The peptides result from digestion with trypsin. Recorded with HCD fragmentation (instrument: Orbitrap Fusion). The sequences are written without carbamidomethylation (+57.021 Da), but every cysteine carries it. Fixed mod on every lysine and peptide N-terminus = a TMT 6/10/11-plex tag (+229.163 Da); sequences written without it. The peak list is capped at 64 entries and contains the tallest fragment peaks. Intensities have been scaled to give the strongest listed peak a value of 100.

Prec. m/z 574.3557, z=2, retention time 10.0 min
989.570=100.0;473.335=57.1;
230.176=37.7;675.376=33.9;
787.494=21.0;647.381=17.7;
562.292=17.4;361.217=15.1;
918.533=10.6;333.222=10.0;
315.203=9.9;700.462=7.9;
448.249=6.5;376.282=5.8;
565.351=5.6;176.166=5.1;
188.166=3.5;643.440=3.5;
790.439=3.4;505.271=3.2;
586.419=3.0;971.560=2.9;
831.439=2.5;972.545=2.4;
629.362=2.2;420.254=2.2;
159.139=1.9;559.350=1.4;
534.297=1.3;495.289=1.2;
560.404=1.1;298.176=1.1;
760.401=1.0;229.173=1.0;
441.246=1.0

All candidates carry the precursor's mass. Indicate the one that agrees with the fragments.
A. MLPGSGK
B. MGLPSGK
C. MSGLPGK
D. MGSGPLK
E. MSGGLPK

E, peptide MSGGLPK.

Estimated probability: 99%
Peaks accounted for: 333.222: a1; 361.217: b1; 376.282: y1; 420.254: a2; 448.249: b2; 473.335: y2; 505.271: b3; 534.297: a4; 562.292: b4; 565.351: precursor-H2O++; 586.419: y3; 643.440: y4; 647.381: a5; 675.376: b5; 700.462: y5; 787.494: y6